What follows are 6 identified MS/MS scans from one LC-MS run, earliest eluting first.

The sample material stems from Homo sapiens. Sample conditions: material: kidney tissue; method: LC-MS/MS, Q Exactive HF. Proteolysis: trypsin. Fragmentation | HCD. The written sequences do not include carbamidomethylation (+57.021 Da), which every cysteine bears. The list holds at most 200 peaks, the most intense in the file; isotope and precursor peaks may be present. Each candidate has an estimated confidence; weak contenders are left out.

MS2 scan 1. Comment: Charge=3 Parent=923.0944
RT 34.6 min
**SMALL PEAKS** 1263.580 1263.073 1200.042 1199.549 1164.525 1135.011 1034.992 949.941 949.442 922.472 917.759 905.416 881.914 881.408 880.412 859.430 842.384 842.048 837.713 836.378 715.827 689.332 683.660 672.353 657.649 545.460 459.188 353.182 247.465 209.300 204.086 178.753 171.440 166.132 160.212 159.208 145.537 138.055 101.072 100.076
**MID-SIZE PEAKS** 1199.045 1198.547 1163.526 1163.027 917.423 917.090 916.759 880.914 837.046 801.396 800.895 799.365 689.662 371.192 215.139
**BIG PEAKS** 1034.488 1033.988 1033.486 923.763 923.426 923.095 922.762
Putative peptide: EIQAGSDPAHCPCPGSSSLSSAAARPR isolated at M+1 (90%)
Fragment matches: prec+++ 13C2 923.426, prec+++ 13C 923.095, prec+++ 922.762, y20++ 1033.486, y20++ 13C 1033.988, y20++ 13C2 1034.488, prec+++ 13C3 923.763, a2+ 215.139, prec-H2O+++ 13C 917.090, y24++ 13C 1199.045, y16++ 800.895, y24+++ 799.365, y16++ 13C 801.396, prec-H2O+++ 13C2 917.423, y24++ 1198.547, y17++ 880.914, prec-H2O+++ 916.759, y23++ 1163.027, y23++ 13C 1163.526, b3+ 371.192, y18++ 13C 949.941, b3-H2O+ 353.182, y24++ 13C2 1199.549, prec-H2O+++ 13C3 917.759, y20++ 13C3 1034.992, y25+++ 13C 842.384, y17++ 13C2 881.914, y17++ 13C 881.408, y24++ 13C3 1200.042, y25+++ 842.048, y14++ 672.353, y18++ 949.442, Q immonium 101.072

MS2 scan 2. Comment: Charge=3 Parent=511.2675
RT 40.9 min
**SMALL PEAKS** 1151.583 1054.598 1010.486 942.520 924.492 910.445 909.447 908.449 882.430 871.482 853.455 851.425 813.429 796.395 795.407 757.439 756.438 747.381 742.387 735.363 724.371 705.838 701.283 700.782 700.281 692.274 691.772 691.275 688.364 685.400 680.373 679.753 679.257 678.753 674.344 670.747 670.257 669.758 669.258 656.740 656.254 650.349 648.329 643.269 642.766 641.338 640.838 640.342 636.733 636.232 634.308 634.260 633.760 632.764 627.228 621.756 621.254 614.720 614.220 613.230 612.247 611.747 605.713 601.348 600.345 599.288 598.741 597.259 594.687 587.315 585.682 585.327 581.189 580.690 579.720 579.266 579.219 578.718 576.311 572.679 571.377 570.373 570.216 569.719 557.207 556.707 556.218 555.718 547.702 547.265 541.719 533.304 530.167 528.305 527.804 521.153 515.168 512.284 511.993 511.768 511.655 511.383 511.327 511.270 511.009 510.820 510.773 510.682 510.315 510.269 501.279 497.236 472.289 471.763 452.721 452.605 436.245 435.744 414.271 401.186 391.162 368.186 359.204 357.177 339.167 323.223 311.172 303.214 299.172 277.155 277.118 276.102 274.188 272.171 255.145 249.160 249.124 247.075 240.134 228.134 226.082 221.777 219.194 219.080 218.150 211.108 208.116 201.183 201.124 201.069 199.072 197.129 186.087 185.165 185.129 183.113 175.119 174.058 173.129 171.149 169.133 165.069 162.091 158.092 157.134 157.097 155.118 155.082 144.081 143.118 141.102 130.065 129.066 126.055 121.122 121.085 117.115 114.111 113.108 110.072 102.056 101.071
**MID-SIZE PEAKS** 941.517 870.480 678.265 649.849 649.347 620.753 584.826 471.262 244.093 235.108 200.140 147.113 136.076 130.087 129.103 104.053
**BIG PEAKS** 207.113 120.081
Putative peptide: SFENLANADRPVAK (99%)
Fragment matches: a2+ 207.113, F immonium 120.081, y9+ 941.517, y1-H2O+ 129.103, y8+ 870.480, b2+ 235.108, y1+ 147.113, y1-NH3+ 130.087, y12++ 649.347, int EN 244.093, y9++ 471.262, y2-H2O+ 200.140, y12++ 13C 649.849, y11++ 584.826, a2+ 13C 208.116, y7+ 756.438, y9+ 13C 942.520, y8+ 13C 871.482, y12-H2O++ 640.342, y12-H2O++ 13C 640.838, int NL 228.134, y5+ 570.373, y9++ 13C 471.763, y10++ 527.804, int EN-H2O 226.082, y2+ 218.150, y8++ 435.744, int ENL 357.177, y6+ 685.400, E immonium 102.056, int ENL-H2O 339.167, y12-H2O++ 13C2 641.338, y11++ 13C 585.327, y7+ 13C 757.439, F immonium 13C 121.085, int FE 277.118, int FE-CO 249.124, int NLA 299.172, int PV-CO 169.133, y10++ 13C 528.305, y8-NH3+ 853.455, y10+ 1054.598, b11-H2O++ 599.288, y11-NH3++ 576.311, y12++ 13C2 650.349, int PV 197.129, int LA-CO 157.134, int LA 185.129, prec+++ 511.270, y4+ 414.271, y9-NH3+ 924.492, y2-NH3+ 201.124, int AN 186.087, int AN-CO 158.092, int FEN 391.162, y5+ 13C 571.377, y8++ 13C 436.245

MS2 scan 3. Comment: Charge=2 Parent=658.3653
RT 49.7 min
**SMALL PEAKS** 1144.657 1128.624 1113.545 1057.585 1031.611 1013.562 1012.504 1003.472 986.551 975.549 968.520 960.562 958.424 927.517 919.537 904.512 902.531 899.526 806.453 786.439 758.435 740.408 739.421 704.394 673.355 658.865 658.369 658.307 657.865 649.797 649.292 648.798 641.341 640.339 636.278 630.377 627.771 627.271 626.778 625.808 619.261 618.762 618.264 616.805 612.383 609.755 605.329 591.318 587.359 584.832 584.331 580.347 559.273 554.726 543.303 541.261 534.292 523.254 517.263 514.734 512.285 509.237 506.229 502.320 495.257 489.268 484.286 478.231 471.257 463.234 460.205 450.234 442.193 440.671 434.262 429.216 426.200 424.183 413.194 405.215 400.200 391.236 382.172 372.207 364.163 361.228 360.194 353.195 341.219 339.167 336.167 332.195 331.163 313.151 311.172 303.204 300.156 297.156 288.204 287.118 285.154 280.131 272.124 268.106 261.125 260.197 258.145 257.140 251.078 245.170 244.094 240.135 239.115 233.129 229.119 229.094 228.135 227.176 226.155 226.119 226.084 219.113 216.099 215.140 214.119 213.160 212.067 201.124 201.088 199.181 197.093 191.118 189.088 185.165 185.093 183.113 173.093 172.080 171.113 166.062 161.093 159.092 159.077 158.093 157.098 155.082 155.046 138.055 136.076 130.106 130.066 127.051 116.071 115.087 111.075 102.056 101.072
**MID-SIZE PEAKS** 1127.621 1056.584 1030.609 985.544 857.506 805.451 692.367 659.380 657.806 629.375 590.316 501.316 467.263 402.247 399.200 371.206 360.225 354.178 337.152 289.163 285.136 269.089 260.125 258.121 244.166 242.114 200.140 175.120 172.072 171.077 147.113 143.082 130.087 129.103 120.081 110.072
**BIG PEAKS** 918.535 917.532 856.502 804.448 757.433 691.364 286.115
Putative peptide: GNNILLTTEGGVK (99%)
Fragment matches: y9+ 917.532, y8+ 804.448, b3+ 286.115, y7+ 691.364, y9+ 13C 918.535, b2+ 172.072, y8+ 13C 805.451, y1+ 147.113, y1-H2O+ 129.103, y6+ 590.316, a4+ 371.206, y10+ 1030.609, y4+ 360.225, b4+ 399.200, b3-NH3+ 269.089, int NI-CO 200.140, y7+ 13C 692.367, a3+ 258.121, y1-NH3+ 130.087, int NI 228.135, b4+ 13C 400.200, y5+ 489.268, b3-H2O+ 268.106, y9+ 13C2 919.537, b5-NH3+ 495.257, y10+ 13C 1031.611, b4-NH3+ 382.172, int EGG 244.094, y6+ 13C 591.318, y9-H2O+ 899.526, b5+ 512.285, b3+ 13C 287.118, E immonium 102.056, a5+ 484.286, y8+ 13C2 806.453, b2-NH3+ 155.046, int EGG-H2O 226.084, prec++ 658.369, y3+ 303.204, int NIL 341.219, int NN 229.094, int GGV 214.119, y11+ 1144.657, int LT 215.140, y8-H2O+ 786.439, prec++ 13C 658.865, int IL-CO 199.181, int IL 227.176, y4+ 13C 361.228, y7-H2O+ 673.355, int GV 157.098, a4+ 13C 372.207, y5-H2O+ 471.257, y1-H2O+ 13C 130.106
Likely also present: STAAEVQQVLNR/2 at m/z 658.35, with y1+ 175.120, b2+ 189.088, b3+ 260.125, y2+ 289.163, b4+ 331.163, y3+ 402.247, b5+ 460.205, y4+ 501.316, b6+ 559.273, y5+ 629.375, y6+ 757.433, y7+ 856.502, y8+ 985.544, y9+ 1056.584, y10+ 1127.621

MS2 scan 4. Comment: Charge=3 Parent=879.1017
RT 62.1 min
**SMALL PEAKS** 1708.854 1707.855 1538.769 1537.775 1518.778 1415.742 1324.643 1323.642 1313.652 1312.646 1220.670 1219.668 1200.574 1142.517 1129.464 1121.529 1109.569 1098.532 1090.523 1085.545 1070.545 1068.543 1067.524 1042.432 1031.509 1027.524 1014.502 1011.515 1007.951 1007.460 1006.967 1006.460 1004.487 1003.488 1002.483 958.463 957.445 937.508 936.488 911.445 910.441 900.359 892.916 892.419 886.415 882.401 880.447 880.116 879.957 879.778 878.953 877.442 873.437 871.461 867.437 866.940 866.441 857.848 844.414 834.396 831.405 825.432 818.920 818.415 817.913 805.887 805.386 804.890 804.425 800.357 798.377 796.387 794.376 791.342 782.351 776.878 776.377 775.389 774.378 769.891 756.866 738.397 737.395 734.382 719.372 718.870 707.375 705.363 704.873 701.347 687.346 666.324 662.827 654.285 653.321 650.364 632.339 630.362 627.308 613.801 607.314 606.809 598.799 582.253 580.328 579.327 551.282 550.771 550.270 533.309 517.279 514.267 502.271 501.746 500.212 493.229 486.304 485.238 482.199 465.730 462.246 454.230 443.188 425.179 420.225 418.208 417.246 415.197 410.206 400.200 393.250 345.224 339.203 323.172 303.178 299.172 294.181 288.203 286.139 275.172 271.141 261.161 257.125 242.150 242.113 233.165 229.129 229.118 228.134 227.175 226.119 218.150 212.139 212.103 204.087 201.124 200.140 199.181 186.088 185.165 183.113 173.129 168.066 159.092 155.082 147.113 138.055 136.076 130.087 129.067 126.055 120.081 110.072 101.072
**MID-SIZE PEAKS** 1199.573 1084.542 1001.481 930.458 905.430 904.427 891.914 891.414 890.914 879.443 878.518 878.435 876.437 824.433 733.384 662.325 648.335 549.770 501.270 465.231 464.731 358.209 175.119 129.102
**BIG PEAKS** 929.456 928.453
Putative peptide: AGGAGEGPGHLPPPQLN[Deamidated]GVPGSWPEGAK (99%)
Fragment matches: y9+ 928.453, y9+ 13C 929.456, b11+ 904.427, y5+ 501.270, y9++ 464.731, b12+ 1001.481, y11+ 1084.542, b11+ 13C 905.430, int PPPQLN[Deamidated] 648.335, b15++ 662.325, a11+ 876.437, y9++ 13C 465.231, y12+ 1199.573, y1-H2O+ 129.102, y9+ 13C2 930.458, b13++ 549.770, y11+ 13C 1085.545, y1+ 147.113, b18++ 804.890, b18++ 13C 805.386, y12+ 13C 1200.574, int PPPQ 420.225, H immonium 110.072, int PPQLN[Deamidated] 551.282, y5+ 13C 502.271, b15+ 1323.642, int PQLN[Deamidated] 454.230, b12+ 13C 1002.483, y16++ 13C 818.415, b3+ 186.088, b15++ 13C 662.827, y17++ 866.441, y8+ 831.405, y2-H2O+ 200.140, b16++ 718.870, b13++ 13C 550.270, b10+ 791.342, y13+ 1312.646, b13+ 1098.532, b17++ 776.377, y6+ 687.346, y16++ 817.913, int PQL 339.203, int PPQ 323.172, y3+ 275.172, int QL 242.150, y17++ 13C 866.940, int LN[Deamidated]G 286.139, b16++ 13C 719.372, b6+ 443.188, int PQ 226.119, y13+ 13C 1313.652, b18++ 13C2 805.887, b9+ 654.285, y10++ 514.267, int GP 155.082, b19+ 13C 1708.854, y15+ 1537.775, y16++ 13C2 818.920, y9++ 13C2 465.730, int GPG 212.103, b12+ 13C3 1004.487, y9-H2O+ 910.441, y11-NH3+ 1067.524, y1-NH3+ 130.087, a4+ 229.129, a2+ 101.072, y21++ 1068.543, b11-H2O+ 886.415, y7+ 774.378, y9-H2O+ 13C 911.445, y17++ 13C2 867.437, b4+ 257.125, b17++ 13C 776.878, b2+ 129.067, a11+ 13C 877.442, b19+ 1707.855, b15+ 13C 1324.643, b12+ 13C2 1003.488, b7-H2O+ 482.199, int PPPQL 533.309, y20-NH3++ 1011.515, b6-H2O+ 425.179, a13+ 1070.545, prec-NH3+++ 873.437, y2-NH3+ 201.124, b13++ 13C2 550.771, int LN[Deamidated] 229.118, b7+ 500.212, y15+ 13C 1538.769, int PGS 242.113, y10+ 1027.524, W immonium 159.092, b15-H2O++ 653.321, y2+ 218.150, b18-NH3++ 796.387, a6+ 415.197

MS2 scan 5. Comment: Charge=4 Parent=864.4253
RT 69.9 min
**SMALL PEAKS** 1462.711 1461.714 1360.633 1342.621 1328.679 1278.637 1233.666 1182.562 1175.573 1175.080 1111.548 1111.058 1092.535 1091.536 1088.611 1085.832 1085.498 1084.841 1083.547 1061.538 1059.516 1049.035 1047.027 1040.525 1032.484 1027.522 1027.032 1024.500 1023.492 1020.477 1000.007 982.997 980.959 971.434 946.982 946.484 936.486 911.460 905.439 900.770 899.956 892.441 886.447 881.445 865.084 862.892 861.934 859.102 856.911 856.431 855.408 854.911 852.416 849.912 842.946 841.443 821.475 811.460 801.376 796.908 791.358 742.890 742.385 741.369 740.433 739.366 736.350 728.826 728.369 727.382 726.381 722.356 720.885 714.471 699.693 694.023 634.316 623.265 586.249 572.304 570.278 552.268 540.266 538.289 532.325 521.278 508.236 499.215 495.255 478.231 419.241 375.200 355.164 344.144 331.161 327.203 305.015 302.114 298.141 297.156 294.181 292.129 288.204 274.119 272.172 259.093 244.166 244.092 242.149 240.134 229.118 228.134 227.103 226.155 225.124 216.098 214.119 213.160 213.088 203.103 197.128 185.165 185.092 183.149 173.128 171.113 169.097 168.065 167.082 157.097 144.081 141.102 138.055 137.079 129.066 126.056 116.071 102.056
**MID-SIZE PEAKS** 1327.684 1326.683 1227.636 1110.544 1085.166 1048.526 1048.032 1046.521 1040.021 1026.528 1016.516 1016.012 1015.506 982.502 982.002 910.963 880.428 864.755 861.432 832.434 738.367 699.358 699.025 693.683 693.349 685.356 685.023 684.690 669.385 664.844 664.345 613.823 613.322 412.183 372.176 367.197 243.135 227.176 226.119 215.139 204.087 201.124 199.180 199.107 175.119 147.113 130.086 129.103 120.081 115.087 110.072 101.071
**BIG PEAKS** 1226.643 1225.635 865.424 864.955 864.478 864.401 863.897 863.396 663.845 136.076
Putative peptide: LEEPTPAPSTSYSPQADSLR[Deamidated]TPSTEAAHIMLR (95%)
Fragment matches: Y immonium 136.076, y11+ 1225.635, y12++ 663.845, y11+ 13C 1226.643, y11++ 613.322, b2+ 243.135, a2+ 215.139, y1+ 175.119, b7+ 738.367, y12+ 1326.683, y12++ 13C 664.345, y19+++ 699.025, b3+ 372.176, y11++ 13C 613.823, y12+ 13C 1327.684, Q immonium 101.071, int PTPA 367.197, y19+++ 13C 699.358, y19++ 1048.032, int PQAD 412.183, y19++ 13C 1048.526, H immonium 110.072, y12++ 13C2 664.844, y5+ 669.385, y11+ 13C2 1227.636, E immonium 102.056, y19++ 13C2 1049.035, int PSTSYS 623.265, b5+ 570.278, b10+ 13C 1024.500, y13++ 742.385, y7+ 811.460, b13+ 1360.633, y12+ 13C2 1328.679, y2+ 288.204, int PQADS 499.215, b10+ 1023.492, y3+ 419.241, b7+ 13C 739.366, int PQA 297.156, Y immonium 13C 137.079, y19+++ 13C2 699.693, y16++ 899.956, b13-H2O+ 1342.621, y4+ 532.325, y13++ 13C 742.890, b5-H2O+ 552.268, b2-H2O+ 225.124, y9++ 521.278, y13+++ 495.255

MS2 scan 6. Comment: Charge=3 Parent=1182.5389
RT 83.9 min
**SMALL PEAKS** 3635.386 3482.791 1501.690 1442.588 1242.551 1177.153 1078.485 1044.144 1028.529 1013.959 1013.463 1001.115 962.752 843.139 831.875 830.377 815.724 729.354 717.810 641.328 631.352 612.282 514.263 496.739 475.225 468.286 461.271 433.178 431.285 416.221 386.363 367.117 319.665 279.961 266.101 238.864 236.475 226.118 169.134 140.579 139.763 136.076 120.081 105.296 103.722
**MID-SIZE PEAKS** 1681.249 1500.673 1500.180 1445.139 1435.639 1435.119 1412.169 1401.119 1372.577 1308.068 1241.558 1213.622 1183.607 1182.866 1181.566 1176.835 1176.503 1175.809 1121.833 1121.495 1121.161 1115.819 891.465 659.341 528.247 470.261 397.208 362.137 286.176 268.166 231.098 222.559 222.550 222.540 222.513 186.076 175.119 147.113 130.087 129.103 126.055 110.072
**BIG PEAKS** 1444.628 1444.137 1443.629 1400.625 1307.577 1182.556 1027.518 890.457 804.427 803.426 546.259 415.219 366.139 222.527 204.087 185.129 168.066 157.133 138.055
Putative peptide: AITEMISWMNNVEHQTSDEDSVHSPSSASQVK isolated at M+1 (90%)
Fragment matches: y8+ 803.426, y26++ 13C 1444.137, y9+ 890.457, y26++ 1443.629, a2+ 157.133, y10+ 1027.518, b4+ 415.219, b5+ 546.259, y26++ 13C2 1444.628, y8+ 13C 804.427, b2+ 185.129, b4-H2O+ 397.208, y1+ 147.113, y26++ 13C3 1445.139, b3+ 286.176, b5-H2O+ 528.247, int TEM 362.137, b6+ 659.341, y26-NH3++ 1435.119, int TE 231.098, y1-H2O+ 129.103, y12+ 1213.622, H immonium 110.072, y27++ 13C 1500.673, y9+ 13C 891.465, y1-NH3+ 130.087, y23++ 1241.558, b3-H2O+ 268.166, y27++ 1500.180, y19++ 13C 1013.959, y10++ 514.263, y19++ 1013.463, b6-H2O+ 641.328, y14++ 729.354, int ITEM 475.225, y16++ 830.377, b4+ 13C 416.221, y4+ 461.271, y10+ 13C 1028.529, a6+ 631.352